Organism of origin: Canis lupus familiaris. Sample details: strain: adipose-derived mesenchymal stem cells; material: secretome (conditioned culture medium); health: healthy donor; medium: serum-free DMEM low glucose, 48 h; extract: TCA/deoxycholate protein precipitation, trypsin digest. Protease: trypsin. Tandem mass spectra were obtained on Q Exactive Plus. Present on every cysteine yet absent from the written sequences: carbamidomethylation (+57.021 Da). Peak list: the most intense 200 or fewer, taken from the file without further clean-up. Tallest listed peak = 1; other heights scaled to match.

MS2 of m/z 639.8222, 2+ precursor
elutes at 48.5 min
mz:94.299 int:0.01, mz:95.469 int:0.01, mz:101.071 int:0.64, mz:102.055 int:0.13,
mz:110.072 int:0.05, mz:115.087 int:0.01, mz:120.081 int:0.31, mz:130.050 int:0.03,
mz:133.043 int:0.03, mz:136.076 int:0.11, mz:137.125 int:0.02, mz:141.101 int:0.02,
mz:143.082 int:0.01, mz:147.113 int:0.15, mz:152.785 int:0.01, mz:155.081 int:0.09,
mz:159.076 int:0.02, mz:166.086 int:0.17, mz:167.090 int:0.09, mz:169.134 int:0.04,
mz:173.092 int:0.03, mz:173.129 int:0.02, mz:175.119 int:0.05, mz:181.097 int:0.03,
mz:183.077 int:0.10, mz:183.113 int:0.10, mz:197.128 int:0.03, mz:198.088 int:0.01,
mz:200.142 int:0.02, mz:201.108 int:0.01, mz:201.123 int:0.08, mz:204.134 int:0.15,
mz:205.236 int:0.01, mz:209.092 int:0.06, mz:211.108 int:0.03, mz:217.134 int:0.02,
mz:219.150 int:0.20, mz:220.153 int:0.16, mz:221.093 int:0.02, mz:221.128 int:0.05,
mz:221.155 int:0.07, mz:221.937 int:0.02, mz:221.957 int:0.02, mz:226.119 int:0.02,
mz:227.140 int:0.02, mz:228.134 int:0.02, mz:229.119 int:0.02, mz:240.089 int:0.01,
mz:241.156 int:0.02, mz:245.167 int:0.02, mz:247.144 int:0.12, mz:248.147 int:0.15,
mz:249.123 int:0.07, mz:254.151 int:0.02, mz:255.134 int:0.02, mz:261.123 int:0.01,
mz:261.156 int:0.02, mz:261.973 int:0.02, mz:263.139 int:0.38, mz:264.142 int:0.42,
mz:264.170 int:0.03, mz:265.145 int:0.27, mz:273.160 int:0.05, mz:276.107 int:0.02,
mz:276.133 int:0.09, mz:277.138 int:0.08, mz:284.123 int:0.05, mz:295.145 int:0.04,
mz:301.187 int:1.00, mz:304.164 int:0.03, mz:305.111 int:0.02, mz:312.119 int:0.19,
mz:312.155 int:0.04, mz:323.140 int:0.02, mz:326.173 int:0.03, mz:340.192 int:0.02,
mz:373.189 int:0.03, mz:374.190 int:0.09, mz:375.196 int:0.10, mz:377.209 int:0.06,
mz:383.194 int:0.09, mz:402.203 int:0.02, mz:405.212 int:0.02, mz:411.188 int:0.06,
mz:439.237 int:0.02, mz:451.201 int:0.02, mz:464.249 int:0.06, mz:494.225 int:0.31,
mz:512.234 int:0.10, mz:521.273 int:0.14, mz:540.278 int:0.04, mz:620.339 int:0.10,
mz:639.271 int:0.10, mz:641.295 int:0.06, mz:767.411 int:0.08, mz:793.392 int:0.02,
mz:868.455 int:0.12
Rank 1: (pyro)-QAEVTFVGYPGK
ID confidence: confident
Precursor mass error: +0.5 ppm; Matched intensity: 58%; Neutral mass: 1277.630 Da
Interpreted peaks:
- 101.07: immonium Q
- 102.06: immonium E
- 120.08: immonium F
- 136.08: immonium Y
- 147.11: y1+
- 155.08: a2+
- 173.13: internal-VT-CO
- 183.08: b2+
- 183.11: internal-VT-H2O
- 201.12: internal-VT
- 204.13: y2+
- 211.11: internal-EV-H2O
- 219.15: internal-FV-CO
- 221.09: internal-GY
- 221.13: internal-TF-CO
- 229.12: internal-EV
- 247.14: internal-FV
- 249.12: internal-TF
- 261.12: internal-YP
- 284.12: a3+
- 301.19: y3+
- 304.16: internal-FVG
- 312.12: b3+
- 383.19: a4+
- 405.21: internal-TFVG
- 411.19: b4+
- 464.25: y4+
- 494.23: b5-H2O+
- 512.23: b5+
- 521.27: y5+
- 540.28: y10-NH3++
- 620.34: y6+
- 767.41: y7+
- 868.46: y8+